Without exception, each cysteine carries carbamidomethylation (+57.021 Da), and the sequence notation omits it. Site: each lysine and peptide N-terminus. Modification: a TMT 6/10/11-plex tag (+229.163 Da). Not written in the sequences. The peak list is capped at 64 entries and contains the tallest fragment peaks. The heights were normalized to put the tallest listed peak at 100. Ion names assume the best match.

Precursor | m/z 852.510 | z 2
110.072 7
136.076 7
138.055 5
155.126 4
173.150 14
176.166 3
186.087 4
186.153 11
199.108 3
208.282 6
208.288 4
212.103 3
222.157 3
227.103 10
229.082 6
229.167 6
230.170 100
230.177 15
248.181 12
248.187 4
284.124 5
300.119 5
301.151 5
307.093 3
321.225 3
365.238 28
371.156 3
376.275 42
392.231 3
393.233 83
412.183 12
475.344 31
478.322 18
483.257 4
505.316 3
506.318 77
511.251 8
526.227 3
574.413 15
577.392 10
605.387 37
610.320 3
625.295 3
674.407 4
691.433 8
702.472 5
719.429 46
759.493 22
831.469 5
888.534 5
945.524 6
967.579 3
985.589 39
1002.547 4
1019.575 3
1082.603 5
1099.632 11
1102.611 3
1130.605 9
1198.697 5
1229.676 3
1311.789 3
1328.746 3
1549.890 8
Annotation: {"y1": 376.275, "y2": 475.344, "y3": 574.413, "y4": 702.472, "y5": 759.493, "y6": 888.534, "y7": 985.589, "y8": 1099.632, "y9": 1198.697, "y10": 1311.789, "b1": 393.233, "b2": 506.318, "b3": 605.387, "b4": 719.429, "b6": 945.524, "b7": 1002.547, "b8": 1130.605, "b9": 1229.676, "b10": 1328.746, "y7-18": 967.579, "y8-17": 1082.603, "a1": 365.238, "a2": 478.322, "a3": 577.392, "a4": 691.433, "a8": 1102.611, "internal GQ": 186.087, "internal PE-28": 199.108, "internal NP": 212.103, "internal PE": 227.103, "internal PEG": 284.124, "internal PEGQ": 412.183, "internal PEGQV": 511.251, "internal PEGQVV": 610.320, "immonium Y": 136.076, "whole tag": 230.170}
Peptide candidates: {"YLVNPEGQVVK": "99%"}
Monoisotopic mass: 1703.0024 Da
Share of listed intensity explained: 82%
Bond coverage: 10 of 10
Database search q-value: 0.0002
Source protein: Probable glutathione peroxidase 8 (GPX8, Q8TED1)
Protein positions: 169-179
Neutral mass: 1703.005 Da

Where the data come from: Organism(s): Homo sapiens. Conditions of this sample: run type: fraction series; material: cells; fraction: 5. Cleavage enzyme: trypsin. MS2 spectra: HCD, acquired on Q Exactive HF.